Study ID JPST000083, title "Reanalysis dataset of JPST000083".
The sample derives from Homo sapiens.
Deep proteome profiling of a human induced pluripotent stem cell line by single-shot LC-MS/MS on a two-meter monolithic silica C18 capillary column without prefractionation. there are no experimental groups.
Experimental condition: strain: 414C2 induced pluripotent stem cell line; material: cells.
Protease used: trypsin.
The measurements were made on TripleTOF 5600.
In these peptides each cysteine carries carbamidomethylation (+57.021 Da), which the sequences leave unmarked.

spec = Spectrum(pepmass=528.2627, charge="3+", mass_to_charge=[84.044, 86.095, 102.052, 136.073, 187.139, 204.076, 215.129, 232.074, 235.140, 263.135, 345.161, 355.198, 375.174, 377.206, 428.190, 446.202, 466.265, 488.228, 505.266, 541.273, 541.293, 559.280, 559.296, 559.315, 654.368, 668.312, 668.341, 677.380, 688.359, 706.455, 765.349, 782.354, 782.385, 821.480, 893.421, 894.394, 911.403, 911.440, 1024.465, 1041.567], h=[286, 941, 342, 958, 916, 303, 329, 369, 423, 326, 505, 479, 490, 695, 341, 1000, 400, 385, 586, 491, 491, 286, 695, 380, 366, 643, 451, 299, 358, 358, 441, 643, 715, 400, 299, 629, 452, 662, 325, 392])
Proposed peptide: TICAILENYQTEK (confidence 99%)
Theoretical neutral mass: 1581.7709 Da | Intensity explained: 55% | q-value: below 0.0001 | Protein match: Serine--tRNA ligase, cytoplasmic (SARS1, P49591) | Protein's organism: Homo sapiens | Measured neutral mass: 1581.766 Da | Order taken from the database: T1-C3, T11-K13
Ions assigned: y3 = 377.21; y4 = 505.27; y5 = 668.31; y6 = 782.35; y7 = 911.40; b3 = 375.17; b4 = 446.20; b5 = 559.30; y4-NH3 = 488.23; y6-NH3 = 765.35; y7-NH3 = 894.39; b4-H2O = 428.19; b5-H2O = 541.27; b6-H2O = 654.37; CA internal = 232.07; ICA internal = 345.16; Imm-E-H2O = 84.04; Imm-L/I = 86.10; Imm-Y = 136.07